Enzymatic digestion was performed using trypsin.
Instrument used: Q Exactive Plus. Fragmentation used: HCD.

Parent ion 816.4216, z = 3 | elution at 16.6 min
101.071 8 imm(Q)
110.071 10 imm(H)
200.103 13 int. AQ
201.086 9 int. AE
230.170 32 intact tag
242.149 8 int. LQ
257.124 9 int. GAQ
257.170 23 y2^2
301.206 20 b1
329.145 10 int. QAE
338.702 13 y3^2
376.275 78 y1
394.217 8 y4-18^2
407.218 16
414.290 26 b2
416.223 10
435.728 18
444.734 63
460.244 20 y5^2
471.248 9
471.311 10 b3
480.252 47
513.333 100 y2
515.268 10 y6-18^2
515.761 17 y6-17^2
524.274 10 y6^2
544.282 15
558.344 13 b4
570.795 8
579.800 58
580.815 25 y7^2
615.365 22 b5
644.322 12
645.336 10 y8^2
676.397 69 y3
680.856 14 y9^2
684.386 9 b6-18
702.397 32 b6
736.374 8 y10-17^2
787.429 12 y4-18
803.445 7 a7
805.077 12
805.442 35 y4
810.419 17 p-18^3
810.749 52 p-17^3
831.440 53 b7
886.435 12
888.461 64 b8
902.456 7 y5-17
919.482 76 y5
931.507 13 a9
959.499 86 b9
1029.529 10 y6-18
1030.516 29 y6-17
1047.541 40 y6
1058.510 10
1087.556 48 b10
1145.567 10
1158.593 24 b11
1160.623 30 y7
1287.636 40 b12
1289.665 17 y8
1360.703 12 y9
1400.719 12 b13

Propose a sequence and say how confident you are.
(tmt)-AIGSGSEGAQAELQNEYHK(tmt)
How sure: 0.99

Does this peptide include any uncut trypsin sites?
None were missed.